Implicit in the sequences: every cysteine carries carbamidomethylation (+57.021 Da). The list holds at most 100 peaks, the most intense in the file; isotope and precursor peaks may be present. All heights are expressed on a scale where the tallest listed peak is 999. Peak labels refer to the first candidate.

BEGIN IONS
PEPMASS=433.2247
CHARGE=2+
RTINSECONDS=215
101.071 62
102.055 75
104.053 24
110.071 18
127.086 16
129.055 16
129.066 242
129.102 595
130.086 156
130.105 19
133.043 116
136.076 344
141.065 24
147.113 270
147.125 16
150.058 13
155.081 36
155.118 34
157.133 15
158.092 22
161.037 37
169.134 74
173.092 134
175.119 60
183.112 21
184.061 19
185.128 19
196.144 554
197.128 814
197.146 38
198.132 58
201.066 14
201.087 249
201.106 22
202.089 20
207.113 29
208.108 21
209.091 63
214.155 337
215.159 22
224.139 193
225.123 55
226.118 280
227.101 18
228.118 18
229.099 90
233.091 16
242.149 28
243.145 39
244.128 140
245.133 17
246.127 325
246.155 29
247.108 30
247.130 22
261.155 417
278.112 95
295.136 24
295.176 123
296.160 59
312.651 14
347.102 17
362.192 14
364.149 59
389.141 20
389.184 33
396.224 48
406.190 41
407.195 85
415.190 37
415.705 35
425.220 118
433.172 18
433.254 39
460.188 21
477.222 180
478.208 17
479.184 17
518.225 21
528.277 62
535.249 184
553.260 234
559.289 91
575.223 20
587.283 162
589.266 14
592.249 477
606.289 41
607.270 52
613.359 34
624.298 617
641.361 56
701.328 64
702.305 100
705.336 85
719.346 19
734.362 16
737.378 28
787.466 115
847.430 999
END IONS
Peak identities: a1 101.071 | imm. E 102.055 | y1-H2O 129.102 | y1-NH3 130.086 | y1-H2O isotope 130.105 | imm. Y 136.076 | y1 147.113 | a2 214.155 | a2 isotope 215.159 | b2-H2O 224.139 | b2-NH3 225.123 | b2 242.149 | y2-H2O 243.145 | y2-NH3 244.128 | y2-NH3 isotope 245.133 | y2 261.155 | b3-H2O 295.176 | b3-NH3 296.160 | y5++ 312.651 | AEY internal 364.149 | y3-NH3 407.195 | y4-H2O 535.249 | y4 553.260 | b5-H2O 587.283 | y5-H2O 606.289 | y5-NH3 607.270 | y5 624.298 | b6-H2O 701.328 | b6-NH3 702.305 | y6 737.378
Assignment: QIAEYNK - very high
Mods: none
Mass error: +0.8 ppm
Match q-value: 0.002
Residues whose order the peaks leave open: E4-Y5

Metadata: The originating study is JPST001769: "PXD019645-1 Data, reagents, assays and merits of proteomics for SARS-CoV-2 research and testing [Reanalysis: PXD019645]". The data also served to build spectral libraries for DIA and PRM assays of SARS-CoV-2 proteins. Cleavage enzyme: trypsin. MS/MS acquired on Orbitrap Fusion Lumos.